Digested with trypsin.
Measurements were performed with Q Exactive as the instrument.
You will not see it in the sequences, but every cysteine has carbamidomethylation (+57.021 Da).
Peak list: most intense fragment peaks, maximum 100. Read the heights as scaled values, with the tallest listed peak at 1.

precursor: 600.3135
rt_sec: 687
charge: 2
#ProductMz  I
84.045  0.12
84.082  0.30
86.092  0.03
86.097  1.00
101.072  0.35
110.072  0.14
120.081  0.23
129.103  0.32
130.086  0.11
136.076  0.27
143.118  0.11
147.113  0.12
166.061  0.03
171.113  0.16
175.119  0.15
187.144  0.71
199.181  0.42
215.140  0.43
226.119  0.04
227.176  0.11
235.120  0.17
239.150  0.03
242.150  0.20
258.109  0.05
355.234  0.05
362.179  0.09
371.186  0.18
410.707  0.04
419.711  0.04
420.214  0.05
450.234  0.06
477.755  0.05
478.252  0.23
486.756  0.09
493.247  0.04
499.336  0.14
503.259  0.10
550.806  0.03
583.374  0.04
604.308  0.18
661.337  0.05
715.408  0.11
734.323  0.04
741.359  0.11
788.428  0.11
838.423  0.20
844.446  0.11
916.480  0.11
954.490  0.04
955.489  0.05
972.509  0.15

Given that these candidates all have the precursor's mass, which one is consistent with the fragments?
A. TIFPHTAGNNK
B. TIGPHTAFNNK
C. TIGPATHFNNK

Answer: A
A count of matched b and y ions gives 9 for A, 3 for B and 3 for C.

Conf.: 0.99
Annotation: y(1) 147.113, y(5) 503.259, y(6) 604.308, y(7) 741.359, y(7)++ 371.186, y(8) 838.423, y(8)++ 419.711, y(9)++ 493.247, b(2) 215.140, y(1)-H2O 129.103, y(1)-NH3 130.086, y(7)-H2O++ 362.179, y(8)-H2O++ 410.707, a(2) 187.144, internal PH 235.120, imm(K-NH3) 84.082, imm(L/I) 86.097, imm(H) 110.072, imm(F) 120.081